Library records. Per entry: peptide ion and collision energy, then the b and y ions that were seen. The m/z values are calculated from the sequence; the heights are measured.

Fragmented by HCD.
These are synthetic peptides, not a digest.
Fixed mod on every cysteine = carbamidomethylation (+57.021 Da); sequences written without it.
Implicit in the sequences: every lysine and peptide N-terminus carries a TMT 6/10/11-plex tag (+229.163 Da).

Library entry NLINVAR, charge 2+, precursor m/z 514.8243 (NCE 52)
175.119 76 y1
246.156 12 y2
344.213 94 b1
345.224 10 y3
457.297 100 b2
459.267 6 y4
570.381 37 b3
572.352 5 y5
684.424 32 b4
685.436 12 y6

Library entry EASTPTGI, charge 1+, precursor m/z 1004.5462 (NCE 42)
132.102 3 y1
189.123 4 y2
290.171 6 y3
359.213 100 b1
387.224 8 y4
430.250 72 b2
517.282 76 b3
618.330 13 b4

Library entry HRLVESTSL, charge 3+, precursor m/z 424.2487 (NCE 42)
110.071 52 imm(H)
132.102 100 y1
219.134 31 y2
262.169 52 b2^2
318.711 22 b3^2
367.229 17 b1
368.245 28 b4^2
432.766 60 b5^2
476.282 28 b6^2
523.330 4 b2
735.483 4 b4
864.525 8 b5

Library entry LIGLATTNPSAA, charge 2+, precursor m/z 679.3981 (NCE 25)
161.092 4 y2
248.124 3 y3
343.254 2 b1
345.177 99 y4
456.338 5 b2
459.220 8 y5
513.360 2 b3
697.481 30 b5
798.529 22 b6
899.576 25 b7
1013.619 100 b8
1197.704 1 b10

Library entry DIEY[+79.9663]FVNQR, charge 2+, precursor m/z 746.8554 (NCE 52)
175.119 40 y1
303.178 11 y2
345.197 100 b1
417.220 6 y3
458.281 28 b2
516.289 3 y4
587.324 73 b3
663.357 1 y5
830.353 11 b4
977.422 1 b5

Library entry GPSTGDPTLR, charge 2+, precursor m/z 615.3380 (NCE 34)
175.119 14 y1
287.192 5 b1
288.203 1 y2
471.276 1 b3
486.303 100 y4
572.324 1 b4
629.346 1 b5
744.373 78 b6
942.473 2 b8
943.484 3 y9
1055.557 2 b9